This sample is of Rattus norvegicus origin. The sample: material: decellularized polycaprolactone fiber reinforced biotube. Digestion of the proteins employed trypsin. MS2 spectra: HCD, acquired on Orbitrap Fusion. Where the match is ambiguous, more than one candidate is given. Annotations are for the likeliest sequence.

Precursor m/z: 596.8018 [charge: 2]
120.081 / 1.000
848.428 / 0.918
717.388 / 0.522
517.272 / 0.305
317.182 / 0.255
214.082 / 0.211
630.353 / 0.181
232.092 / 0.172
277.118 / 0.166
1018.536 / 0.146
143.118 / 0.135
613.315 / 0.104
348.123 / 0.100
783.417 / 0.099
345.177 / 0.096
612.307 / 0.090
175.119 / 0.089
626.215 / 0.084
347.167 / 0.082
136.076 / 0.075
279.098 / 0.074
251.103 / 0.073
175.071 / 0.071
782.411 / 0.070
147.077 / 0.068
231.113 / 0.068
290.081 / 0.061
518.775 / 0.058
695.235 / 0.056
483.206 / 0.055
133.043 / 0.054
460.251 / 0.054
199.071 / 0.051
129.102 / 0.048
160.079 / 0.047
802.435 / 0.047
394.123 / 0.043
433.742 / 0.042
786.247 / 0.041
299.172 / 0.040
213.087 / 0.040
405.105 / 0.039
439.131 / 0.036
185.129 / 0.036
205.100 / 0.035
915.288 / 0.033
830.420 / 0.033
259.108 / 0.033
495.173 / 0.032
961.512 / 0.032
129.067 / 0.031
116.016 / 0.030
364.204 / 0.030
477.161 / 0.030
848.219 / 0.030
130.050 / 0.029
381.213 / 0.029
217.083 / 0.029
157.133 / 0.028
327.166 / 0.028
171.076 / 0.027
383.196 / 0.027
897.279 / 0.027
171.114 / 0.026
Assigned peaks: {"175.119": "y1+ +R", "347.167": "y3+ +GD", "460.251": "y4+ +I", "517.272": "y5+ +G", "630.353": "y6+ +L", "717.388": "y7+ +S", "848.428": "y8+ +M", "961.512": "y9+ +I", "1018.536": "y10+ +G", "175.071": "b2+ +SS", "232.092": "b3+ +G", "345.177": "b4+ +I", "830.420": "y8-H2O+", "214.082": "b3-H2O+", "327.166": "b4-H2O+", "147.077": "a2+", "317.182": "a4+", "143.118": "int. GI-CO", "171.114": "int. GI"}
Suggested sequence: SSGIMSLGIGDR
Reliability: 0.99
Calculated mass: 1191.5918 Da; Precursor mass error: -2.3 ppm; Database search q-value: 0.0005; Precursor neutral mass: 1191.589 Da; Termini: one end was not made by the enzyme